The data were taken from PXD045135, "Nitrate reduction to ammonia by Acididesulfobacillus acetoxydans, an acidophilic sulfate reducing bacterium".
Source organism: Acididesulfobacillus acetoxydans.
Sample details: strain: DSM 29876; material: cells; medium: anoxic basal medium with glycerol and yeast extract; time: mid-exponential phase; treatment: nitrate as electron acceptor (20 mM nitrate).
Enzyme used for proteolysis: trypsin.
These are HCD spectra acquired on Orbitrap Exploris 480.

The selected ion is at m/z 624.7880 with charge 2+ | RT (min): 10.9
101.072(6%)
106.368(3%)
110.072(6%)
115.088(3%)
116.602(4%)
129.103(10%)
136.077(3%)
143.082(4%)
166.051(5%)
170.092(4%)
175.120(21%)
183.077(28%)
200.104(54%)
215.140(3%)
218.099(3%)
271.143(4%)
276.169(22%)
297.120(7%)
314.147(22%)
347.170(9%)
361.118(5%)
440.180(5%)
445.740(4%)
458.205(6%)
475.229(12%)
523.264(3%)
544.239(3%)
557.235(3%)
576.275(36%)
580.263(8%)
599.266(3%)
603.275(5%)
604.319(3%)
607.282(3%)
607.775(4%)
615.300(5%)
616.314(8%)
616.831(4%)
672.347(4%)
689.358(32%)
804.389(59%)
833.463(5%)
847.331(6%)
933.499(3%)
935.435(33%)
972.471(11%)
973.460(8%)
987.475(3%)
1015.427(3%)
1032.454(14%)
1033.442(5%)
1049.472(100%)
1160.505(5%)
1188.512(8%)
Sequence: AQNMDLTQGDR
Confidence in the match: 99%
Mods: none; Formula: C48H81N17O20S; Error: +4.0 ppm; Cleavages seen: 8 of 10; Protein match: Na+/Pi-cotransporter protein (DEACI_1305, A0A8S0WF42); Precursor neutral mass: 1247.561 Da
Interpreted peaks:
101.072,immonium Q
175.120,y1
183.077,b2-17
200.104,b2
215.140,internal LT
297.120,b3-17
314.147,b3
347.170,y3
361.118,internal NMD
458.205,y4-17
475.229,y4
576.275,y5
580.263,y10-18^2
689.358,y6
804.389,y7
935.435,y8
1032.454,y9-17
1049.472,y9
1160.505,y10-17